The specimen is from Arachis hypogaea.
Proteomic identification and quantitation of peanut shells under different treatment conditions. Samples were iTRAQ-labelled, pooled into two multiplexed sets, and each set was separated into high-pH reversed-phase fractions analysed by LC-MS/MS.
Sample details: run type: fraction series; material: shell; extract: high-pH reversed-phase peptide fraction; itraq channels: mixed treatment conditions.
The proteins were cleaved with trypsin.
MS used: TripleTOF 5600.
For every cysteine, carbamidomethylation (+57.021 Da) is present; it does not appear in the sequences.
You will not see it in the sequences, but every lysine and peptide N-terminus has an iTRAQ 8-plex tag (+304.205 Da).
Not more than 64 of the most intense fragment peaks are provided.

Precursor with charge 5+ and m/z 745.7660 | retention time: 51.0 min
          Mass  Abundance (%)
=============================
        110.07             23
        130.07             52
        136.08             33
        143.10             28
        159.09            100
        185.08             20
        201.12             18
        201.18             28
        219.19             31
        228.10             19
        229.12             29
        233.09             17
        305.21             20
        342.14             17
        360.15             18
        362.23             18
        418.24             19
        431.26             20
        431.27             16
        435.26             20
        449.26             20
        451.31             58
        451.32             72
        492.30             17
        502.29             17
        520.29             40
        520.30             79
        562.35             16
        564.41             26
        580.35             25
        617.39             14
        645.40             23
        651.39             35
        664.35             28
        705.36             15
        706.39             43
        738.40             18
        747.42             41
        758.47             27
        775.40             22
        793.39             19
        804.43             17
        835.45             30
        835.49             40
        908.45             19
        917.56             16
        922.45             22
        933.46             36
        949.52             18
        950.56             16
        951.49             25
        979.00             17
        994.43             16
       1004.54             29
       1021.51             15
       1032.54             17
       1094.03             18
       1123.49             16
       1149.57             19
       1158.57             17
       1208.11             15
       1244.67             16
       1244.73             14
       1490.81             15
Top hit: GSAWSGTVEMVETEGEGHVFHLMNPSAEK
Assignment confidence: high, 90%
Lower-ranked matches: -
PTMs: only the fixed ones
Elemental formula: C148[13C]14H250N42[15N]2O52S2
Theoretical neutral mass: 3723.8123 Da
Explained intensity: 44%
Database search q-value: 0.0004
From protein: Alpha/beta hydrolase fold-3 domain-containing protein (Ahy_A10g049432, A0A445B746)
Residues: 260-288
Taxon: Arachis hypogaea
What each peak is:
159.09 → immonium W
520.30 → b3
451.32 → y1
706.39 → b4
835.49 → y5
933.46 → b7-H2O
651.39 → y3
951.49 → b7
110.07 → immonium H
775.40 → b5-H2O
449.26 → b2
431.26 → b2-H2O
1149.57 → y18-H2O++
418.24 → y5++
362.23 → b1
201.12 → internal-TV
949.52 → y6
1094.03 → y17++
979.00 → y15++
502.29 → b3-H2O
1158.57 → y18++
1032.54 → b8-H2O
562.35 → y2-H2O
1208.11 → y19++